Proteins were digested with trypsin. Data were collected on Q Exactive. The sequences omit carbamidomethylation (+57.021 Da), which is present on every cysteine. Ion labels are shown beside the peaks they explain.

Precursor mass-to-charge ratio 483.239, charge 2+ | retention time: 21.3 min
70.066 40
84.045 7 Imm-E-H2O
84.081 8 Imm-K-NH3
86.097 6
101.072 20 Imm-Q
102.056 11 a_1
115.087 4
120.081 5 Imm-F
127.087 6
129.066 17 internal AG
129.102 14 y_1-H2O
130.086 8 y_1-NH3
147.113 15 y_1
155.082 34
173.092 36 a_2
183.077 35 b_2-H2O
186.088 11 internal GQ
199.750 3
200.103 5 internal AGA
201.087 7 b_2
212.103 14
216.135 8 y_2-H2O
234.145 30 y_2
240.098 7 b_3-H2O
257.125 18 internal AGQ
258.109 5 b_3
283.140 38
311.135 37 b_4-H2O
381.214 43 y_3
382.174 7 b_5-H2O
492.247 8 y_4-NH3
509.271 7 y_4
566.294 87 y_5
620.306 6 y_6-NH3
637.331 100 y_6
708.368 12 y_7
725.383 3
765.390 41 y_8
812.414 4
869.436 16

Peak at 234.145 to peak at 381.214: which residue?
The spacing comes out at 147.069. That corresponds to phenylalanine (F), residue mass 147.068.

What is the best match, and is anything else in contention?
EAGAAGQFSK (secure, 99%)

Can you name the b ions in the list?
b2 and b3.

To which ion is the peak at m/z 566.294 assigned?
The identity of the m/z 566.294 peak is y_5: the last 5 residues (GQFSK), charge 1+.

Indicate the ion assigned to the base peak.
The peak at m/z 637.331 comes from y_6, that is, the last 6 residues (AGQFSK), charge 1+.